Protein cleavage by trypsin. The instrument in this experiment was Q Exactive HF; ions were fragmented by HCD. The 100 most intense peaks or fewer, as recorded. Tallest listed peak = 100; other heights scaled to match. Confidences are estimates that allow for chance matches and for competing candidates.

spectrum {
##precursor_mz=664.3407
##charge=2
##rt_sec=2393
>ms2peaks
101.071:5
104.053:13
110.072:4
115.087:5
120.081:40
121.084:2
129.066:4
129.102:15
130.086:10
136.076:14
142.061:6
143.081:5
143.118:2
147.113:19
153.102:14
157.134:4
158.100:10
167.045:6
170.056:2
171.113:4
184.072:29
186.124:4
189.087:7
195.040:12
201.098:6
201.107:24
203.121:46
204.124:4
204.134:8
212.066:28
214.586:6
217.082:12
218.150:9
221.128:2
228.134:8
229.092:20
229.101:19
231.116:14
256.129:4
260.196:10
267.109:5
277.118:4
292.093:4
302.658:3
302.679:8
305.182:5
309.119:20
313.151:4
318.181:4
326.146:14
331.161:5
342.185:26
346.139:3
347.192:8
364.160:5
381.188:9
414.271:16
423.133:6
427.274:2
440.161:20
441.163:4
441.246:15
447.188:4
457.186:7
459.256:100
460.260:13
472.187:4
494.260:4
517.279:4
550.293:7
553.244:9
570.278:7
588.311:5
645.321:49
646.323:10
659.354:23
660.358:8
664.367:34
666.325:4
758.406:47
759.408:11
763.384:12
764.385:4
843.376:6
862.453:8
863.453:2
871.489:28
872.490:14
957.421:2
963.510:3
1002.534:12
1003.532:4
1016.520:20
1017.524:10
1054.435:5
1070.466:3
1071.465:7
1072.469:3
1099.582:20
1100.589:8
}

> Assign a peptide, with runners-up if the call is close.
NNPMLIGEPGTGK
Assignment confidence: 99%

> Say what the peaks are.
y5 459.256 | y7 645.321 | y8 758.406 | y9 871.489 | b2-NH3 212.066 | internal-PML 342.185 | internal-PM-CO 201.107 | y11 1099.582 | b4-NH3 440.161 | b2 229.092 | b3-NH3 309.119 | y1 147.113 | internal-PM 229.101 | y1-H2O 129.102 | y5-H2O 441.246 | b3 326.146 | y9+i 872.490 | y5+i 460.260 | immonium M 104.053 | y10 1002.534 | y8+i 759.408 | y7+i 646.323 | y1-NH3 130.086 | b5-NH3 553.244 | y11+i 1100.589 | y2 204.134 | y11(2+) 550.293 | b4 457.186 | a2 201.098 | y3 305.182 | b6-NH3 666.325 | b4-NH3+i 441.163 | internal-IG 171.113 | internal-PGT 256.129 | y10+i 1003.532 | y2-H2O 186.124 | internal-PGTG 313.151 | internal-IG-CO 143.118